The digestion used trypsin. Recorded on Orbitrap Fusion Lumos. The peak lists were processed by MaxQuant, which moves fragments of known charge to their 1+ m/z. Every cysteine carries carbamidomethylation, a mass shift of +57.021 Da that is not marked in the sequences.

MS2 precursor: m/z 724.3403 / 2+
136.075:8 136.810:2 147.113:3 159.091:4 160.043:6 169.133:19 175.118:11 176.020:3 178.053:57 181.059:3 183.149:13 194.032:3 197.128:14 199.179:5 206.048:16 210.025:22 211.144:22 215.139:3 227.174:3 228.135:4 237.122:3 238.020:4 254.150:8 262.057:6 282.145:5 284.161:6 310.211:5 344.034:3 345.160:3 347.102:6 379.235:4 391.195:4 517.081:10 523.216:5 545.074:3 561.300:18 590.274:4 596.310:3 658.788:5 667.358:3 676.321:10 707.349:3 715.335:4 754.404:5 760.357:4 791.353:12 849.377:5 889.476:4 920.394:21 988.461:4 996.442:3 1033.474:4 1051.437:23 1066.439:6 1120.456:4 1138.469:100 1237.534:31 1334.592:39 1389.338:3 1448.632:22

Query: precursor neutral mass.
1446.666 Da, obtained as 2 × (m/z − 1.00728).

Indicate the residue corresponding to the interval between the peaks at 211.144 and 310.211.
The separation is 99.067, consistent with valine (V) at residue mass 99.068.

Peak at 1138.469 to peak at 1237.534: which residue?
The difference is 99.065, which corresponds to valine (V), residue mass 99.068.

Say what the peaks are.
175.12 y1 +R, 391.20 y3 +SE, 561.30 y5 +GL, 676.32 y6 +D, 791.35 y7 +D, 920.39 y8 +E, 1051.44 y9 +M, 1138.47 y10 +S, 1237.53 y11 +V, 1334.59 y12 +P, 211.14 b2 +LP, 310.21 b3 +V, 1120.46 y10-H2O, 658.79 y12-H2O++, 379.24 b4-H2O, 183.15 a2, 715.34 precursor-H2O++, 169.13 internal PV-CO, 197.13 internal PV, 284.16 internal PVS

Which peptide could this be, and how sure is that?
LPVSMEDDGLSER (very strong, 99%)

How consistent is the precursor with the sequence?
Against the calculated m/z of 724.3403, the error is 0.0 ppm.

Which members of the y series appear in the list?
y1, y3, y5, y6, y7, y8, y9, y10, y11 and y12.

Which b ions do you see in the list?
b2 and b3.